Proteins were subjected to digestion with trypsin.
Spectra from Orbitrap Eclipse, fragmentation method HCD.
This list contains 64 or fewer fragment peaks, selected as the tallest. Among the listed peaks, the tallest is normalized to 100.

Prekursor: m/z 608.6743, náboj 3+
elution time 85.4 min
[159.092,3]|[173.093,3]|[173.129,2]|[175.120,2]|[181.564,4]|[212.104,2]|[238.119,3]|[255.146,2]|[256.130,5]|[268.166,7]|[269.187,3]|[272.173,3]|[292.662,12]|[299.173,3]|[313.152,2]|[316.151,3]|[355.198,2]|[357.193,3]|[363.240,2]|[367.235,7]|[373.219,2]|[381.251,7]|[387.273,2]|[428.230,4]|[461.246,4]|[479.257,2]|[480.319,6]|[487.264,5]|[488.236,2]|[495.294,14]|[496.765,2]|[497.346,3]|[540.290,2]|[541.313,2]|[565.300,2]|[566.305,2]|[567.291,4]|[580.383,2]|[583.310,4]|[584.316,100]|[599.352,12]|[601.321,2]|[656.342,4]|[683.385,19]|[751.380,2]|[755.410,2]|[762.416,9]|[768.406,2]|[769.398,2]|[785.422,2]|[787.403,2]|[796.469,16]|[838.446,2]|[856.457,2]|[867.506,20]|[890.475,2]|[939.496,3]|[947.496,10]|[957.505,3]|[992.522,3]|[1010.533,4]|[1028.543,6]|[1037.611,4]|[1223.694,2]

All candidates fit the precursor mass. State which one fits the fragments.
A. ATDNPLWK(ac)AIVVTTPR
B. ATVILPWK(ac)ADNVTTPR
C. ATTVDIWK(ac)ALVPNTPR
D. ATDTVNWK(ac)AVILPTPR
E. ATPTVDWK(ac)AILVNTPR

Option: C; peptide: ATTVDIWK(ac)ALVPNTPR. For the b and y ions, the match counts are 4 for A, 4 for B, 18 for C, 5 for D and 5 for E.

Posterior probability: 99%
Explained peaks: y5+ = 584.32, y8+ = 867.51, y6+ = 683.39, y7+ = 796.47, y5++ = 292.66, int(ALVP) = 381.25, b9+ = 1028.54, y4+ = 487.26, b3-H2O+ = 256.13, int(WK(ac)A) = 428.23, b9-H2O+ = 1010.53, y5-NH3+ = 567.29, y9+ = 1037.61, b6-H2O+ = 583.31, imm(W) = 159.09, int(WK(ac)) = 357.19, b8+ = 957.51, int(TVD) = 316.15, b2+ = 173.09, b8-H2O+ = 939.50, y2+ = 272.17, b5+ = 488.24, b14-NH3++ = 768.41, b8++ = 479.26, b6+ = 601.32, y1+ = 175.12, int(IWK(ac)A) = 541.31, b7+ = 787.40, y5-H2O+ = 566.31, y2-NH3+ = 255.15, y3+ = 373.22, y10+ = 1223.69, int(PNT) = 313.15, int(PN) = 212.10, b4-H2O+ = 355.20